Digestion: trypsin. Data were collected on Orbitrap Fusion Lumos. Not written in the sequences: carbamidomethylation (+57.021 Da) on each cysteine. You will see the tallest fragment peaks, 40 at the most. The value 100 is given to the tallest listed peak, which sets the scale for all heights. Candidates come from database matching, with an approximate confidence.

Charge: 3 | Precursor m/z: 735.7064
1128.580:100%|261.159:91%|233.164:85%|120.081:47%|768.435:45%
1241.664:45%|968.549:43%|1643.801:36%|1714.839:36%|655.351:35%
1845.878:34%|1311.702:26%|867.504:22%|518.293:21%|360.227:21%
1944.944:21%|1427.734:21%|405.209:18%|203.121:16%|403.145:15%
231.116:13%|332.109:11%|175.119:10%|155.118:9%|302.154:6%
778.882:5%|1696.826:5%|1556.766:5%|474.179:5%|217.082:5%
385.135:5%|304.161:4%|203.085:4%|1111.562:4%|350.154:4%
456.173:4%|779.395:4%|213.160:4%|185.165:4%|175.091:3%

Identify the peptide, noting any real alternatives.
FLVMASEDALCTVLHLTER
Chance of being right: 99%

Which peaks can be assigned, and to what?
  175.119 y1
  304.161 y2
  405.209 y3
  518.293 y4
  655.351 y5
  768.435 y6
  867.504 y7
  968.549 y8
  1128.580 y9
  1241.664 y10
  1427.734 y12
  1556.766 y13
  778.882 y13^2
  1643.801 y14
  1714.839 y15
  1845.878 y16
  1944.944 y17
  261.159 b2
  360.227 b3
  1111.562 y9-NH3
  1696.826 y15-H2O
  233.164 a2
  175.091 int(MA-CO)
  185.165 int(LV-CO)
  203.085 int(MA)
  203.121 int(VM-CO)
  213.160 int(LV)
  217.082 int(SE)
  231.116 int(VM)
  302.154 int(VMA)
  332.109 int(SED)
  403.145 int(ASED)
  120.081 imm F

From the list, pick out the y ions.
y1, y2, y3, y4, y5, y6, y7, y8, y9, y10, y12, y13, y14, y15, y16 and y17.